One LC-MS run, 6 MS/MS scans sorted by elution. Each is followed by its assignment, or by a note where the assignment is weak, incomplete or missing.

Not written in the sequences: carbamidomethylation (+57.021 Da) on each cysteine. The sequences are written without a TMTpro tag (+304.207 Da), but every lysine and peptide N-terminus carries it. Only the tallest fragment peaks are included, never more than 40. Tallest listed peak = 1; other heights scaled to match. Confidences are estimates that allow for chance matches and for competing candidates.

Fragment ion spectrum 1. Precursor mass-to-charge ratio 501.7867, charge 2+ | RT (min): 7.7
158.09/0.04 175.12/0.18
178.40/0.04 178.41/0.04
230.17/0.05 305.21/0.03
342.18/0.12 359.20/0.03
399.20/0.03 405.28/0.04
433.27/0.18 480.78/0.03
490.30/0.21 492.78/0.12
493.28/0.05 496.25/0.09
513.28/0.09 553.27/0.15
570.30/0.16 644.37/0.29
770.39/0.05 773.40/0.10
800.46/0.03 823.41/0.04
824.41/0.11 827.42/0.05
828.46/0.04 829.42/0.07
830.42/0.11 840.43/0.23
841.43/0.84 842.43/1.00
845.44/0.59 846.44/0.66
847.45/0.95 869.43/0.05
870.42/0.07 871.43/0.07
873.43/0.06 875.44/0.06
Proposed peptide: QGPGPSR (prob. 98%)
Modified residues: only the fixed ones; Molecular formula: C36[13C]7H72N12[15N]2O13; Error: +1.0 ppm; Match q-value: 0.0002; Order not fixed by the main ion series: P3-G4, P5-S6
Annotated peaks: y1 = 175.12, y3 = 359.20, y5 = 513.28, y6 = 570.30, b1 = 433.27, b2 = 490.30, b4 = 644.37, b6 = 828.46, y1-NH3 = 158.09, y3-NH3 = 342.18, y4-NH3 = 399.20, y5-NH3 = 496.25, y6-NH3 = 553.27, a1 = 405.28, a6 = 800.46, precursor-H2O^2 = 492.78, precursor-NH3^2 = 493.28, tag ion = 305.21

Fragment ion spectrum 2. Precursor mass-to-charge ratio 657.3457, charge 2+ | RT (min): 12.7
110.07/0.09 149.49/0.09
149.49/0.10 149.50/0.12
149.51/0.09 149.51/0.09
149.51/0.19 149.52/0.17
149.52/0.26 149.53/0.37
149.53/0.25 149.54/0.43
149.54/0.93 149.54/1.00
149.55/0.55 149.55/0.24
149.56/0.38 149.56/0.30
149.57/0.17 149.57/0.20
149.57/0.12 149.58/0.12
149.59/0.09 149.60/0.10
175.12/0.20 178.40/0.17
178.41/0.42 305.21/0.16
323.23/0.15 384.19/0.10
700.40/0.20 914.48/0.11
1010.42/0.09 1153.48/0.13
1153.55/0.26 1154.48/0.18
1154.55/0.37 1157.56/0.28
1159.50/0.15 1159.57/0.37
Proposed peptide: TCYIAPER (prob. 60%); alternatively something unlisted (prob. 40%)
Annotated peaks: y1 = 175.12, y3-NH3 = 384.19, tag ion = 305.21

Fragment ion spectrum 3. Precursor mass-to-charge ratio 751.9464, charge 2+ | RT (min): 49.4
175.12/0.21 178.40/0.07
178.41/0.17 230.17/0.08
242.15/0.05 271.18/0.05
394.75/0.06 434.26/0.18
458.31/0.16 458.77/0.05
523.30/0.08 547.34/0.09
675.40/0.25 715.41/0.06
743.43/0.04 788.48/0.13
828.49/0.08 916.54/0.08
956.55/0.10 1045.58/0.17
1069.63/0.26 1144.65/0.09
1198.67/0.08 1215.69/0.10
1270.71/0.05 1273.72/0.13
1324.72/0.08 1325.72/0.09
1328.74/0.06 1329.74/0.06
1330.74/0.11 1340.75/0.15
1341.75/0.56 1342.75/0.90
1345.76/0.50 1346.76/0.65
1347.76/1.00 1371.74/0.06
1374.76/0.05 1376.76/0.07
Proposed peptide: ELQLQEVALR (prob. 99%)
Modified residues: only the fixed ones; Molecular formula: C60[13C]7H116N16[15N]2O20; Error: -0.4 ppm; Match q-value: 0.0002; Order not fixed by the main ion series: none
Annotated peaks: y1 = 175.12, y4 = 458.31, y6 = 715.41, y7 = 828.49, y8 = 956.55, y9 = 1069.63, b1 = 434.26, b2 = 547.34, b3 = 675.40, b4 = 788.48, b5 = 916.54, b6 = 1045.58, b7 = 1144.65, b8 = 1215.69, y2-NH3 = 271.18, b8-NH3 = 1198.67, precursor-NH3^2 = 743.43

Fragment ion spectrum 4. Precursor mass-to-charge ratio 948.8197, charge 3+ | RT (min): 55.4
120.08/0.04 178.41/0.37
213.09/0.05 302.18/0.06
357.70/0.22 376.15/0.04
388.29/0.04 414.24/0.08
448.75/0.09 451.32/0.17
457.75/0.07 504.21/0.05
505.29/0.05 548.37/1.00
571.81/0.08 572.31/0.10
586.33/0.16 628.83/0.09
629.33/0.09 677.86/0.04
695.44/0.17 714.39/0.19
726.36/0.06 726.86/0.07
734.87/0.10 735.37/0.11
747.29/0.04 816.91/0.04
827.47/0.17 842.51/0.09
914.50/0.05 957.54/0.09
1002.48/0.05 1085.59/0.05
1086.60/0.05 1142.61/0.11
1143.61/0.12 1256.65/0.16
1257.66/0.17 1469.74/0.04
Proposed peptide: GSHQISLDNPDYQQDFFPK (prob. 99%)
Modified residues: only the fixed ones; Molecular formula: C116[13C]14H192N28[15N]4O39; Error: -0.1 ppm; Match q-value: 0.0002; Order not fixed by the main ion series: G1-H3, L7-D8, P10-D11, Y12-Q13
Annotated peaks: y1 = 451.32, y2 = 548.37, y3 = 695.44, y4 = 842.51, y5 = 957.54, y6 = 1085.59, b3 = 586.33, b4 = 714.39, b4^2 = 357.70, b5 = 827.47, b5^2 = 414.24, b6 = 914.50, b6^2 = 457.75, b8 = 1142.61, b8^2 = 571.81, b9 = 1256.65, b9^2 = 628.83, b11^2 = 734.87, b6-H2O^2 = 448.75, b7-H2O^2 = 505.29, b11-NH3^2 = 726.36, int. PD = 213.09, int. PDY = 376.15, int. PDYQ = 504.21, int. PDYQQD = 747.29, Imm-F = 120.08, b8^2 iso1 = 572.31, b9^2 iso1 = 629.33, b11-NH3^2 iso1 = 726.86, b11^2 iso1 = 735.37, y6 iso1 = 1086.60, b8 iso1 = 1143.61, b9 iso1 = 1257.66

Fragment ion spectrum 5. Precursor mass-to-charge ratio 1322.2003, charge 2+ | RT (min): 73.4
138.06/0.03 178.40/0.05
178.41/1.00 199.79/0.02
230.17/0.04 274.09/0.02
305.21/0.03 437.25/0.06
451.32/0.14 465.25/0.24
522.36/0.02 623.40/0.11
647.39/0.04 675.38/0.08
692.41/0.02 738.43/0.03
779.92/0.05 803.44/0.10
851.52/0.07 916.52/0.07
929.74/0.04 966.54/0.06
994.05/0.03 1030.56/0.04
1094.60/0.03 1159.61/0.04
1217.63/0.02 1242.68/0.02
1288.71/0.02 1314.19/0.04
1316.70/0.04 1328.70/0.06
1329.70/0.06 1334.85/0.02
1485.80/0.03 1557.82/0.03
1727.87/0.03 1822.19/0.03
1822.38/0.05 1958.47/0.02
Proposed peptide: CPIQLNEGVSFQDLDTAK (prob. 99%)
Modified residues: only the fixed ones; Molecular formula: C103[13C]14H189N25[15N]4O37S; Error: -0.4 ppm; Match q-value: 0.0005; Order not fixed by the main ion series: P2-I3, G8-V9, S10-F11
Annotated peaks: y1 = 451.32, y2 = 522.36, y3 = 623.40, y4 = 738.43, y5 = 851.52, y6 = 966.54, y7 = 1094.60, y9 = 1328.70, y13 = 1727.87, b1 = 465.25, b3 = 675.38, b4 = 803.44, b5 = 916.52, b6 = 1030.56, b7 = 1159.61, a1 = 437.25, a3 = 647.39, tag ion = 305.21, y9 iso1 = 1329.70

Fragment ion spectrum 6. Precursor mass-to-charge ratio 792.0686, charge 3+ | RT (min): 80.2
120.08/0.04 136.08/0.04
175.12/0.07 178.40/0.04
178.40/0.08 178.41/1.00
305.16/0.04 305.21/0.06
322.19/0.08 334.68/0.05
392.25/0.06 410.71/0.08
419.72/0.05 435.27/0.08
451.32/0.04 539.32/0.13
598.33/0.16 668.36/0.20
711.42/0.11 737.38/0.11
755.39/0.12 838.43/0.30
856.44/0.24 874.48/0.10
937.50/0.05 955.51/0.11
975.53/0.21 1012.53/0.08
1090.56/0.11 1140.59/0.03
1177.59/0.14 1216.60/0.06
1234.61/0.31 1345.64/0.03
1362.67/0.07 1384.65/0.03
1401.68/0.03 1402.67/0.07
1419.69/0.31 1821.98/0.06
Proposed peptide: SFESTVGQGSDTYIYIFR (prob. 99%)
Modified residues: only the fixed ones; Molecular formula: C102[13C]7H161N23[15N]2O34; Error: +1.1 ppm; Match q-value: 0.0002; Order not fixed by the main ion series: none
Annotated peaks: y1 = 175.12, y2 = 322.19, y3 = 435.27, y4 = 598.33, y5 = 711.42, y6 = 874.48, y7 = 975.53, y8 = 1090.56, y9 = 1177.59, y10 = 1234.61, y11 = 1362.67, y12 = 1419.69, b1 = 392.25, b2 = 539.32, b3 = 668.36, b4 = 755.39, b5 = 856.44, b6 = 955.51, b7 = 1012.53, b8 = 1140.59, y2-NH3 = 305.16, y10-H2O = 1216.60, y11-NH3 = 1345.64, y12-H2O = 1401.68, y12-NH3 = 1402.67, b4-H2O = 737.38, b5-H2O = 838.43, b6-H2O = 937.50, Imm-F = 120.08, Imm-Y = 136.08, tag ion = 305.21

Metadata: Source species: Homo sapiens. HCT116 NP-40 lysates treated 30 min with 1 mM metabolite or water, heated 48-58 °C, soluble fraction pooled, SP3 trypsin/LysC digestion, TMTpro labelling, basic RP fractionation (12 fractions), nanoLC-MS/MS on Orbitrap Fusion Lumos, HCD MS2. Sample conditions: strain: HCT116; material: cell lysate; extract: soluble fraction after 48-58 °C heat gradient; multiplexed treatments: water control, O-acetyl-ADP-ribose, ADP-ribose, nicotinamide, NAD, AMP (1 mM each). Peptides were produced with trypsin as the protease. Instrument: Orbitrap Fusion Lumos; fragmentation: HCD.